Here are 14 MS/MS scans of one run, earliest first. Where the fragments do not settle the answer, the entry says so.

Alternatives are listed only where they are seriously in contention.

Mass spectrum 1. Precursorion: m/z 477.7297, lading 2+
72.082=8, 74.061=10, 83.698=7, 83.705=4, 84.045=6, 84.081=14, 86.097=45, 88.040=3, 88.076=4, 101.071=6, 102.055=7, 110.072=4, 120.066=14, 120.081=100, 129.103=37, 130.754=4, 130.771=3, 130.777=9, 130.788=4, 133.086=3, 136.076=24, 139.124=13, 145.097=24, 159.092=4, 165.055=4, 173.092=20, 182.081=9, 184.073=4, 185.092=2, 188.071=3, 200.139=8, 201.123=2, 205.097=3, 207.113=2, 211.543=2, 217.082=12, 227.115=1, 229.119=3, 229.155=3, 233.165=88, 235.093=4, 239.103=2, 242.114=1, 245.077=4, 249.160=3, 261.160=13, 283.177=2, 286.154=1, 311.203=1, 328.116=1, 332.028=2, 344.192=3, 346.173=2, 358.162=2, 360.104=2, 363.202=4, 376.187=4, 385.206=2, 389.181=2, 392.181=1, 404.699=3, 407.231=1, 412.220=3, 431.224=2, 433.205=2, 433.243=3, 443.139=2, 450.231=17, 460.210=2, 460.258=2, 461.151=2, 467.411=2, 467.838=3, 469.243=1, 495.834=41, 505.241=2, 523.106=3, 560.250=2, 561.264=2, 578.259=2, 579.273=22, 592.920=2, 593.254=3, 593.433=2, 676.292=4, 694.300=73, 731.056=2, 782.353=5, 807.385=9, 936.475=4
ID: FLDESRST (prob. 98%)
Matched intensity: 56%
Cleavages seen: 6 of 7
Neutral mass: 953.445 Da
Peak identities: 120.066 is y1; 363.202 is y3; 450.231 is y4; 579.273 is y5; 694.300 is y6; 807.385 is y7; 261.160 is b2; 376.187 is b3; 102.055 is y1-H2O; 346.173 is y3-NH3; 433.205 is y4-NH3; 561.264 is y5-H2O; 676.292 is y6-H2O; 233.165 is a2; 201.123 is int LD-CO; 217.082 is int ES; 229.119 is int LD; 245.077 is int DE; 358.162 is int LDE; 74.061 is Imm-T; 84.045 is Imm-E-H2O; 86.097 is Imm-L/I; 88.040 is Imm-D; 120.081 is Imm-F

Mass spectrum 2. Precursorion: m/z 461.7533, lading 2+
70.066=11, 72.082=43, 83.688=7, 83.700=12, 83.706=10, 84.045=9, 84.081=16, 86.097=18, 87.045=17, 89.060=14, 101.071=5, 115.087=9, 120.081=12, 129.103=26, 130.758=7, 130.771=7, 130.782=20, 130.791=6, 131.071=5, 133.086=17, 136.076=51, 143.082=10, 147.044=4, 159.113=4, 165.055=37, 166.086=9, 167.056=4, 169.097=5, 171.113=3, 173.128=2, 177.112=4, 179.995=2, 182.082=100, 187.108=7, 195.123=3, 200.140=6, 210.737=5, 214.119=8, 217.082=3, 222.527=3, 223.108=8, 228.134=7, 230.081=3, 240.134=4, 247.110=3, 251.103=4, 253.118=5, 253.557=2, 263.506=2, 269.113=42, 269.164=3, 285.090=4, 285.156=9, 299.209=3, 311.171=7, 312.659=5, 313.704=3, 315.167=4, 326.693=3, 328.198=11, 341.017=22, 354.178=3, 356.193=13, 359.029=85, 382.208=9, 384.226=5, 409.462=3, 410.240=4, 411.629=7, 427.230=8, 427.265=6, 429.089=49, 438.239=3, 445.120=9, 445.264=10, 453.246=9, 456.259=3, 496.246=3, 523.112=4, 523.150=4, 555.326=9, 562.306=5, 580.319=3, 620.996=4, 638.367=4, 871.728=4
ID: AKQVGAVSY (prob. 95%)
Matched intensity: 36%
Cleavages seen: 6 of 8
Neutral mass: 921.492 Da
Peak identities: 182.082 is y1; 269.113 is y2; 496.246 is y5; 200.140 is b2; 328.198 is b3; 427.265 is b4; 555.326 is b6; 251.103 is y2-H2O; 311.171 is b3-NH3; 410.240 is b4-NH3; 269.164 is b6-H2O++; 228.134 is int VGA; 285.156 is int QVG; 315.167 is int GAVS; 356.193 is int QVGA; 72.082 is Imm-V; 84.045 is Imm-Q-NH3; 84.081 is Imm-K-NH3; 101.071 is Imm-Q; 136.076 is Imm-Y

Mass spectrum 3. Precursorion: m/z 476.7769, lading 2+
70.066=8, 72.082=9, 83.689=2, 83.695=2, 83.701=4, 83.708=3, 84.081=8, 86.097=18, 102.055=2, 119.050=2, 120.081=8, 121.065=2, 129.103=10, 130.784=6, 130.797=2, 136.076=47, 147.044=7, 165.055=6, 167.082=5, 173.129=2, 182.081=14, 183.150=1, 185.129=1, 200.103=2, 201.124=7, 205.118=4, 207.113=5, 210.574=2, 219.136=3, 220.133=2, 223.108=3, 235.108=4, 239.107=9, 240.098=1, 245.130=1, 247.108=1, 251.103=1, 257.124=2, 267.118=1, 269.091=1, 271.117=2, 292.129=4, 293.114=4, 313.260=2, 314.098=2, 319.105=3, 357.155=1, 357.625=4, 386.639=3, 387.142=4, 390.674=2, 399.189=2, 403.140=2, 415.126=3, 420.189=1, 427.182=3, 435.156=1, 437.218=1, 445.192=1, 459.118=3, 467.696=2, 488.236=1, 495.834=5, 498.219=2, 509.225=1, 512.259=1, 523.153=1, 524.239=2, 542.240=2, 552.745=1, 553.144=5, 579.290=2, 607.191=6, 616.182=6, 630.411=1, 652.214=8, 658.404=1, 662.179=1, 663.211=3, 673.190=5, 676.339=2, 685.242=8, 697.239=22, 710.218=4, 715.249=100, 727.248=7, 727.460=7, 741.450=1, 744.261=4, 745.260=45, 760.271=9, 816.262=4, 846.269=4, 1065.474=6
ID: unassigned
Neutral mass: 951.539 Da

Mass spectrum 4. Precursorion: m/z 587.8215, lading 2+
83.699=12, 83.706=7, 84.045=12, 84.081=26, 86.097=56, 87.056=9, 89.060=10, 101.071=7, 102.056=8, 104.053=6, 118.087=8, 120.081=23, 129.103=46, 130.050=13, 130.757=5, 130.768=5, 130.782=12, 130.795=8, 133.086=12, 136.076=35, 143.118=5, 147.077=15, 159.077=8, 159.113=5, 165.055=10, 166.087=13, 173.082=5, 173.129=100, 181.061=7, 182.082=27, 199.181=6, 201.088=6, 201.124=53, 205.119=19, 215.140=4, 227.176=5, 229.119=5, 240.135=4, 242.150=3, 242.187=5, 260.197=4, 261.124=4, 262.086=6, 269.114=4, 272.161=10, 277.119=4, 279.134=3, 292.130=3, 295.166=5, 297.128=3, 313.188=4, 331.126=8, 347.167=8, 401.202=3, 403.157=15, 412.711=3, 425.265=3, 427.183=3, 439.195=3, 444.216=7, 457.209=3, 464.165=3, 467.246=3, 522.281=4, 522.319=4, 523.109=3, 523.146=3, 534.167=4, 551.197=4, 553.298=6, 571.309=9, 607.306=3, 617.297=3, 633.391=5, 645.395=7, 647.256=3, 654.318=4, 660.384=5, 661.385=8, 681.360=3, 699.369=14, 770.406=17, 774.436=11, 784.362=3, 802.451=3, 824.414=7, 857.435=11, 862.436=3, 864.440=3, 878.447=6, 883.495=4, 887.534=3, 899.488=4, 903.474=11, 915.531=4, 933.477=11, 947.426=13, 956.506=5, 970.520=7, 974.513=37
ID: SLAEEKLQASV (prob. 85%) or other (prob. 15%)
Matched intensity: 39%
Cleavages seen: 7 of 10
Neutral mass: 1173.628 Da
Peak identities: 118.087 is y1; 205.119 is y2; 645.395 is y6; 774.436 is y7; 903.474 is y8; 974.513 is y9; 201.124 is b2; 272.161 is b3; 401.202 is b4; 899.488 is b8; 970.520 is b9; 956.506 is y9-H2O; 173.129 is a2; 313.188 is int LQA; 84.045 is Imm-E-H2O; 84.081 is Imm-K-NH3; 86.097 is Imm-L/I; 101.071 is Imm-Q; 102.056 is Imm-E

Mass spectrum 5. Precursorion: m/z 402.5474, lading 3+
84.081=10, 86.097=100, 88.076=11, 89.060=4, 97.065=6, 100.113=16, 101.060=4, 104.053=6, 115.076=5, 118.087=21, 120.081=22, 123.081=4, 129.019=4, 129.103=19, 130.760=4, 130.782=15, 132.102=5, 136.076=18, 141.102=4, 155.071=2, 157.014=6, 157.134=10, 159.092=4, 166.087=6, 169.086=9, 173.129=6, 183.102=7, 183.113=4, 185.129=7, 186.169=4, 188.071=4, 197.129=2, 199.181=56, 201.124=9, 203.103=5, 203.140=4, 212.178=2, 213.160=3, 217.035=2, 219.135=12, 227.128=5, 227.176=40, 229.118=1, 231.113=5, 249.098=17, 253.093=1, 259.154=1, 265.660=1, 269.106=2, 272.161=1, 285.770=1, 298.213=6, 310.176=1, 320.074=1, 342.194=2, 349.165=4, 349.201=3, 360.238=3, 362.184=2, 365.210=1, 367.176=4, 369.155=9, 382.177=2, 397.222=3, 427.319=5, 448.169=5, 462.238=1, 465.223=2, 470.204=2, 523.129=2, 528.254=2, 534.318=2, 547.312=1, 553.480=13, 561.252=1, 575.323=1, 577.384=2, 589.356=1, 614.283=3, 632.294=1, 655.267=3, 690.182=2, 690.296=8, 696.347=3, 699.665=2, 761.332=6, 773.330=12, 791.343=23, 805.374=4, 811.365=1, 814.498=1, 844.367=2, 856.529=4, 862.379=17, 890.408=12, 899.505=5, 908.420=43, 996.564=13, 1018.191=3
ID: unknown
Neutral mass: 1204.620 Da

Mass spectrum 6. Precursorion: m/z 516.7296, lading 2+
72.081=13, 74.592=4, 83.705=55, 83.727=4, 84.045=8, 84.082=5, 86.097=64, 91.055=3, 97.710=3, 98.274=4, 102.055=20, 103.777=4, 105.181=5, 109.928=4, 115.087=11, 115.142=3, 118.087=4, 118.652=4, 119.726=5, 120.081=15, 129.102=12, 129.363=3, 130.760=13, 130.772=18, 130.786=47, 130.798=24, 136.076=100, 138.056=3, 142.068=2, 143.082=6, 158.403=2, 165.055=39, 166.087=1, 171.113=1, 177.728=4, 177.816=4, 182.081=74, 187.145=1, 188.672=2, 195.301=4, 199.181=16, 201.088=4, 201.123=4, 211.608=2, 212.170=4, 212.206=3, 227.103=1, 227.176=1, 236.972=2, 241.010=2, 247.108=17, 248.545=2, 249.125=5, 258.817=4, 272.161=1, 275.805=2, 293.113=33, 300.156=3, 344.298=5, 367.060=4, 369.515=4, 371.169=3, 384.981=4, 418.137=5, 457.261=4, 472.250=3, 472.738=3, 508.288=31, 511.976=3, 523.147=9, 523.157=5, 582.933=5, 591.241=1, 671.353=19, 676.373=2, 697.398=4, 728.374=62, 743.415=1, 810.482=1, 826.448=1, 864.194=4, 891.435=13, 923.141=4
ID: unidentified
Neutral mass: 1031.445 Da

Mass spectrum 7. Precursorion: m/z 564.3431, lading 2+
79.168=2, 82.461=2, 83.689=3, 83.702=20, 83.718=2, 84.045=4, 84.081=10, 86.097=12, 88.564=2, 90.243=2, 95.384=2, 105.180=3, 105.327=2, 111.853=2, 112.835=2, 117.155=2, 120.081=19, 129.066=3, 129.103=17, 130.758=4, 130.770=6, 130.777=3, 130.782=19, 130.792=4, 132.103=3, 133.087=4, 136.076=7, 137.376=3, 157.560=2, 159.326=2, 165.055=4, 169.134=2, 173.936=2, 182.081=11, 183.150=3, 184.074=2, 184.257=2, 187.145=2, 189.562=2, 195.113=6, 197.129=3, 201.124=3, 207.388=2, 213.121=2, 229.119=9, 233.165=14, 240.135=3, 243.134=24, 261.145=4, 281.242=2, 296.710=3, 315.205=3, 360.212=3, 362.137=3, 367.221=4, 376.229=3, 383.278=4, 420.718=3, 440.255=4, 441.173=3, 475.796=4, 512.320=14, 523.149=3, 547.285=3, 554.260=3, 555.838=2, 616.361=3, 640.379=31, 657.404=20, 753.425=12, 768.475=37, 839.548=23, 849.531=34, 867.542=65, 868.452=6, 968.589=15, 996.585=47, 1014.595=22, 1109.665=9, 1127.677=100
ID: RLLEQKVEL (prob. 95%)
Matched intensity: 57%
Cleavages seen: 6 of 8
Neutral mass: 1126.672 Da
Peak identities: 132.103 is y1; 261.145 is y2; 360.212 is y3; 383.278 is b3; 512.320 is b4; 640.379 is b5; 768.475 is b6; 867.542 is b7; 996.585 is b8; 243.134 is y2-H2O; 376.229 is b6-NH3++; 849.531 is b7-H2O; 839.548 is a7; 968.589 is a8; 1127.677 is parent; 84.045 is Imm-E-H2O; 84.081 is Imm-K-NH3; 86.097 is Imm-L/I

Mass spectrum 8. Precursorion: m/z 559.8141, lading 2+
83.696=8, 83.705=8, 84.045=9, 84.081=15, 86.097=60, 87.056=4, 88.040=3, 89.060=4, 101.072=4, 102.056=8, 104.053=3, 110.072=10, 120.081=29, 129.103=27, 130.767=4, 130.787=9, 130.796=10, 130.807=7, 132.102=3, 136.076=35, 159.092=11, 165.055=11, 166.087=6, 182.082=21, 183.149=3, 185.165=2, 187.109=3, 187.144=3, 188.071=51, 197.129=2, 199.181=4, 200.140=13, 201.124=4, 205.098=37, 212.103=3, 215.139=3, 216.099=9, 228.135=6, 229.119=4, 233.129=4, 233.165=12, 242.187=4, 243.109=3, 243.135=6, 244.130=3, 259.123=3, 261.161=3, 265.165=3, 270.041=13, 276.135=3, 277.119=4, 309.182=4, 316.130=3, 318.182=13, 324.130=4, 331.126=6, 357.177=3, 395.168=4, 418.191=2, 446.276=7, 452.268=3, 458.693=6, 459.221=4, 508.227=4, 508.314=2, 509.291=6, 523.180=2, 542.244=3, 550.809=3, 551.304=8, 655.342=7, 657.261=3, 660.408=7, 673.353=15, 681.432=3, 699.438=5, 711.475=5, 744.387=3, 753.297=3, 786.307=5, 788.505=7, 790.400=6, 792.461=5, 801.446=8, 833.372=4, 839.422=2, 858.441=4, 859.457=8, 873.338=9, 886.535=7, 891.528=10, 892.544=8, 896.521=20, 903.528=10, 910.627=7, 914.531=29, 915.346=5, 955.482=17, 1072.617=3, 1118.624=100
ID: TNDKTIKLW (prob. 99%)
Matched intensity: 43%
Cleavages seen: 7 of 8
Neutral mass: 1117.614 Da
Peak identities: 205.098 is y1; 318.182 is y2; 446.276 is y3; 660.408 is y5; 788.505 is y6; 903.528 is y7; 452.268 is y7++; 509.291 is y8++; 216.099 is b2; 331.126 is b3; 459.221 is b4; 673.353 is b6; 801.446 is b7; 914.531 is b8; 655.342 is b6-H2O; 896.521 is b8-H2O; 886.535 is a8; 550.809 is parent-H2O++; 551.304 is parent-NH3++; 1118.624 is parent; 84.081 is Imm-K-NH3; 86.097 is Imm-L/I; 87.056 is Imm-N; 88.040 is Imm-D; 159.092 is Imm-W
Further peaks fit a co-eluting peptide: DAHAFDEEW (2+, m/z 560.22): 324.130 is b3; 395.168 is b4; 657.261 is b6; 786.307 is b7; 915.346 is b8

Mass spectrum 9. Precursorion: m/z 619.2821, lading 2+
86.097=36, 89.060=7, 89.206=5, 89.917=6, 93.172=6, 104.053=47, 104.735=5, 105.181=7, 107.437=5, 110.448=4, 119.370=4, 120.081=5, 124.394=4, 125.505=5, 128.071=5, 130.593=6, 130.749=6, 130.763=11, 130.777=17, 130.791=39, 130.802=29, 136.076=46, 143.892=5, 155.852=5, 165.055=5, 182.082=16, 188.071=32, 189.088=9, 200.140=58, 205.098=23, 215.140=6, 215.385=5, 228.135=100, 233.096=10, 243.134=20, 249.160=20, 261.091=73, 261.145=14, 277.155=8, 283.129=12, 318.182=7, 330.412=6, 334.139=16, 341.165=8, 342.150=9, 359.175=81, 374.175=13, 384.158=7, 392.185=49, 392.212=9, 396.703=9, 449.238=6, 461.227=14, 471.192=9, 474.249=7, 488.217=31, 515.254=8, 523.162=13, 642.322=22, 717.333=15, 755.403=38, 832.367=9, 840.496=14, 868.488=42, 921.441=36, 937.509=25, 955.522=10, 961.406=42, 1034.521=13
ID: LYDEVQMGPW (prob. 45%) or other (prob. 55%)
Neutral mass: 1236.550 Da
Peak identities: 205.098 is y1; 359.175 is y3; 717.333 is y6; 961.406 is y8; 277.155 is b2; 392.185 is b3; 374.175 is b3-H2O; 249.160 is a2; 488.217 is int EVQM; 86.097 is Imm-L/I; 104.053 is Imm-M; 136.076 is Imm-Y

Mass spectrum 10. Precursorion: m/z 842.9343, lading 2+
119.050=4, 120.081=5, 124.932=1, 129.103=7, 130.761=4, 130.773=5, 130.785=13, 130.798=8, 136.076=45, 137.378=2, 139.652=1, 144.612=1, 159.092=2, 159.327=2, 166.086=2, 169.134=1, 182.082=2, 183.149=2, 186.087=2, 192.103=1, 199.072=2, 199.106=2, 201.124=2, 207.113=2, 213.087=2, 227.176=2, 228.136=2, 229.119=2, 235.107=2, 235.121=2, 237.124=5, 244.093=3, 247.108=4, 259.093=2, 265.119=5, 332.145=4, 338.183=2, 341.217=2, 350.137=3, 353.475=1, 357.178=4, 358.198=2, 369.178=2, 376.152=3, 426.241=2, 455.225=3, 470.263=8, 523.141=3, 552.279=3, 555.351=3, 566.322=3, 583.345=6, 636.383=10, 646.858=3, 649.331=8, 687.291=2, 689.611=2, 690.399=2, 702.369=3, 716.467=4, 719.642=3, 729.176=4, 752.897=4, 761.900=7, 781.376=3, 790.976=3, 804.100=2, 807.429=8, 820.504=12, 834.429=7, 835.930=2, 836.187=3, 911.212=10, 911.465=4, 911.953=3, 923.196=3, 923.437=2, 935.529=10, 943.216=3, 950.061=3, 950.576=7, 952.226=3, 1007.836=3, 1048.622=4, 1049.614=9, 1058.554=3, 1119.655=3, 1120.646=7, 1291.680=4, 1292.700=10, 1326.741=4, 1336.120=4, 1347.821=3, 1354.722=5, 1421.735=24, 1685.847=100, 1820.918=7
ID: unidentified
Neutral mass: 1683.854 Da

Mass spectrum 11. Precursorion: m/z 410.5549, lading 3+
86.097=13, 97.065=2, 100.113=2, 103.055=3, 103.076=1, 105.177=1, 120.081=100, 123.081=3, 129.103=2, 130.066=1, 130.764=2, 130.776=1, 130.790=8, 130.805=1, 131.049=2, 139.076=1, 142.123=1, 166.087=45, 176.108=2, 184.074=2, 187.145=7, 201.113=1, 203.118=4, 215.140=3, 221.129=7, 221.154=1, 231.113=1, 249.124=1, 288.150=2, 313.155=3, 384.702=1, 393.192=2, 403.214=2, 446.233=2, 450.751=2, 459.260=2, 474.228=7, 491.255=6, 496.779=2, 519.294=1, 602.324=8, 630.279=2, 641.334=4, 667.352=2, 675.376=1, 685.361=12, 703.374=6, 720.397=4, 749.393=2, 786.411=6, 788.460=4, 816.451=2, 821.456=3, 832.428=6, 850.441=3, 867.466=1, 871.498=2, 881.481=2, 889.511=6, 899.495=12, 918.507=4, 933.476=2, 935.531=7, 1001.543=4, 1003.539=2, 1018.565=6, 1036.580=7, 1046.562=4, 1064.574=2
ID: RMWKTLTFF (prob. 99%)
Matched intensity: 67%
Cleavages seen: 7 of 8
Neutral mass: 1228.643 Da
Peak identities: 166.087 is y1; 313.155 is y2; 288.150 is b2; 474.228 is b3; 602.324 is b4; 703.374 is b5; 816.451 is b6; 459.260 is b7++; 1064.574 is b8; 685.361 is b5-H2O; 899.495 is b7-H2O; 1046.562 is b8-H2O; 446.233 is a3; 675.376 is a5; 788.460 is a6; 1036.580 is a8; 187.145 is int TL-CO; 215.140 is int TL; 221.129 is int TF-CO; 231.113 is int TF-H2O; 249.124 is int TF; 86.097 is Imm-L/I; 120.081 is Imm-F

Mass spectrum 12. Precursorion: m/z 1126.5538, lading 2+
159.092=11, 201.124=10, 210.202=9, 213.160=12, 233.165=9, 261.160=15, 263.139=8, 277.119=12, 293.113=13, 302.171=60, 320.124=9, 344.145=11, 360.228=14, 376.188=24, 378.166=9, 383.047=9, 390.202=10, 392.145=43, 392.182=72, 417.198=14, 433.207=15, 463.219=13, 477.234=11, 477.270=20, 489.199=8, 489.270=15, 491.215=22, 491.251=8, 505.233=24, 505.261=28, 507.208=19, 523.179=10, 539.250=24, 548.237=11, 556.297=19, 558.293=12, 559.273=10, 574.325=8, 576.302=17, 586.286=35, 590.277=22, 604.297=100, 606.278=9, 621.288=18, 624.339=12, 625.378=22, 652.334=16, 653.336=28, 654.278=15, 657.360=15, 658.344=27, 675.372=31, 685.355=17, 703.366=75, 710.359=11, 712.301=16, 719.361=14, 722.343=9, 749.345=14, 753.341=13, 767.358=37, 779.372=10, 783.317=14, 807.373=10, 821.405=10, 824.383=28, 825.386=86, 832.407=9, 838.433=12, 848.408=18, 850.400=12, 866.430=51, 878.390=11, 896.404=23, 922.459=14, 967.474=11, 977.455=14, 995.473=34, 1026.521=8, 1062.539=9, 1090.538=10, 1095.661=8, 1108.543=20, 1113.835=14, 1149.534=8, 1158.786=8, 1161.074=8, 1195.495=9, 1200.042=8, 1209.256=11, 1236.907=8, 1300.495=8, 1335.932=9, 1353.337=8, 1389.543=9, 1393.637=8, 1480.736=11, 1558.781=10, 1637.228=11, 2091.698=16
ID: unassigned
Neutral mass: 2251.093 Da

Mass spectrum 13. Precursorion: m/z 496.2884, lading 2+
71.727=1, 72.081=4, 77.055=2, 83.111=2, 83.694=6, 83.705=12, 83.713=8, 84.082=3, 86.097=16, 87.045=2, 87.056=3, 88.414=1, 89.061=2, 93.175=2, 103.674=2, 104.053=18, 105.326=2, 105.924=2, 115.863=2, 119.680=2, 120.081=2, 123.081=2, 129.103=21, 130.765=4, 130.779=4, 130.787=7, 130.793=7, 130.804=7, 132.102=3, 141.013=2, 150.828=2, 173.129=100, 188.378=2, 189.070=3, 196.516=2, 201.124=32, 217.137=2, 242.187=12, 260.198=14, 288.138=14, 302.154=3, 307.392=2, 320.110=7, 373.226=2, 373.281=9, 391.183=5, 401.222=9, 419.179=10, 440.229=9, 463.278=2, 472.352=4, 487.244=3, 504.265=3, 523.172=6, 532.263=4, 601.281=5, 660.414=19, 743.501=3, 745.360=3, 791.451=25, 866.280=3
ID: none found
Neutral mass: 990.562 Da

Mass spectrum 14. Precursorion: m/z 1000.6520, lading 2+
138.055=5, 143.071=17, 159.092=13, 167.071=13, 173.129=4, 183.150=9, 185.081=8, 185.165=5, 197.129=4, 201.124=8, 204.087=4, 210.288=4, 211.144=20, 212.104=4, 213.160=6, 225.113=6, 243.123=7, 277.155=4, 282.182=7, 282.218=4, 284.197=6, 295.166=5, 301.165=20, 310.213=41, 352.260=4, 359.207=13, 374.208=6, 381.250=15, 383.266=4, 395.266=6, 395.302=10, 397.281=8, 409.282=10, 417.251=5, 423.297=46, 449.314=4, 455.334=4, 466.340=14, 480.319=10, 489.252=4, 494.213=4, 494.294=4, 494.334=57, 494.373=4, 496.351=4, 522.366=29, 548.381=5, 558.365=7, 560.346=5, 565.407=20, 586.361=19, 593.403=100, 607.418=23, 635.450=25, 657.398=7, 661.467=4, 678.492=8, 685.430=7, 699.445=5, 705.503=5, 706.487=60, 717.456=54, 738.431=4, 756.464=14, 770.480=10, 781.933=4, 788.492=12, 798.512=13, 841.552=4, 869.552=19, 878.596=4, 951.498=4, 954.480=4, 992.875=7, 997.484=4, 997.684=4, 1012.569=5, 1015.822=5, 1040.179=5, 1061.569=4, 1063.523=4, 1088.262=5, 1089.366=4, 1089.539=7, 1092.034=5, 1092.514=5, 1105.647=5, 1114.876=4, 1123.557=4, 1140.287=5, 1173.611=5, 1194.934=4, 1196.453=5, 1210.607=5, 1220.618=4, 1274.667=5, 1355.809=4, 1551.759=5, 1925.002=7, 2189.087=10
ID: unassigned
Neutral mass: 1999.289 Da

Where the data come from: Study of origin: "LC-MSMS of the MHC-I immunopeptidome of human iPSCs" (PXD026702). Sample origin: Homo sapiens. The study profiles MHC class I-presented peptides of human induced pluripotent stem cells to find pluripotency-associated peptides that could serve as shared tumor-specific antigens. Three iPSC lines were analysed either untreated or after interferon gamma treatment to raise MHC-I levels, each in two technical injections. Data were acquired on peptides that had not been treated with a protease. The measurements were made on Q Exactive HF.